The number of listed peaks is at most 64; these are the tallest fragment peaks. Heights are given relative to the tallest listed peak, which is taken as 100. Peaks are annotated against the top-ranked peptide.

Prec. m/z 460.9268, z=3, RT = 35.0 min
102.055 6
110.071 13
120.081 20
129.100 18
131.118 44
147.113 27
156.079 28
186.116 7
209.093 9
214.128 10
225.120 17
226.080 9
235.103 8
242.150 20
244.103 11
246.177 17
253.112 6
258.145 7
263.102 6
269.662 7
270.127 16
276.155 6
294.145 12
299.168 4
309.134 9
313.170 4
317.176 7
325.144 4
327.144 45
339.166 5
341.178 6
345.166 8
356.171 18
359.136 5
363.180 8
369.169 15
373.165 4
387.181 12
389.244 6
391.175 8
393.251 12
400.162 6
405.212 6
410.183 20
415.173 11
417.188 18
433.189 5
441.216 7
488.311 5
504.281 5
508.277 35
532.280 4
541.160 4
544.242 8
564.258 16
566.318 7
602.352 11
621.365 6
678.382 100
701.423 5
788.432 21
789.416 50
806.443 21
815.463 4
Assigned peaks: 147.11 y1 | 276.16 y2 | 389.24 y3 | 488.31 y4 | 602.35 y5 | 701.42 y6 | 815.46 y7 | 356.17 b3 | 566.32 b5 | 258.15 y2-H2O | 186.12 y3-H2O++ | 102.06 Imm-E | 110.07 Imm-H | 120.08 Imm-F
Proposed peptide: AHFPINVNVIEK
Estimated probability: 0.95
Other candidates: none
Chemical formula: C64H101N17O17
Calculated monoisotopic mass: 1379.7561 Da
Precursor mass error: +1.8 ppm
Matched intensity: 16%
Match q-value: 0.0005
Observed mass: 1379.759 Da

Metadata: The protease here was trypsin.